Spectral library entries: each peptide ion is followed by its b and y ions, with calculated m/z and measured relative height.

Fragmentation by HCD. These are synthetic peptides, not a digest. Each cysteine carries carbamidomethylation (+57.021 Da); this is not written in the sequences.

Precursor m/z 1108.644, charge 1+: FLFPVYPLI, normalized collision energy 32
[245.19,171] y2
[261.16,433] b2
[342.24,999] y3
[408.23,115] b3
[505.30,687] y4
[604.35,131] b5
[701.42,245] y6
[767.41,117] b6
[848.49,81] y7
[864.47,19] b7

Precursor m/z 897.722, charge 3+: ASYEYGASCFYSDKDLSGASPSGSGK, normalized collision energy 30
[147.11,30] y1
[159.08,108] b2
[204.13,83] y2
[291.17,78] y3
[322.14,165] b3
[348.19,107] y4
[435.22,72] y5
[451.18,334] b4
[532.27,838] y6
[614.25,64] b5
[619.30,428] y7
[690.34,90] y8
[696.83,108] y15²⁺
[742.30,31] b7
[747.36,329] y9
[778.37,119] y16²⁺
[834.40,517] y10
[851.90,82] y17²⁺
[931.91,185] y18²⁺
[947.48,211] y11
[975.43,401] y19²⁺
[1010.95,235] y20²⁺
[1039.46,999] y21²⁺
[1062.51,222] y12
[1120.99,751] y22²⁺
[1185.51,268] y23²⁺
[1190.60,134] y13
[1267.04,40] y24²⁺
[1305.63,84] y14
[1392.66,179] y15
[1555.72,76] y16

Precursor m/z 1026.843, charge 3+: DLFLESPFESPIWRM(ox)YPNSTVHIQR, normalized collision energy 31
[175.12,169] y1
[229.12,846] b2
[303.18,74] y2
[376.19,999] b3
[416.26,37] y3
[489.27,181] b4
[526.29,56] y9²⁺
[553.32,78] y4
[618.31,82] b5
[652.39,56] y5
[705.35,58] b6
[759.39,51] y12²⁺
[840.47,36] y7
[949.47,27] b8
[957.49,153] y15²⁺
[1001.01,295] y16²⁺
[1051.56,200] y9
[1065.53,97] y17²⁺
[1139.07,68] y18²⁺
[1187.59,648] y19²⁺
[1231.11,488] y20²⁺
[1295.63,362] y21²⁺
[1352.17,125] y22²⁺

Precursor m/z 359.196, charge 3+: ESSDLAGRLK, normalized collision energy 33
[147.11,246] y1
[217.08,18] b2
[237.16,39] y4²⁺
[260.20,53] y2
[272.68,144] y5²⁺
[329.22,123] y6²⁺
[386.74,52] y7²⁺
[430.25,54] y8²⁺
[473.32,565] y4
[544.36,999] y5
[657.44,233] y6
[772.47,73] y7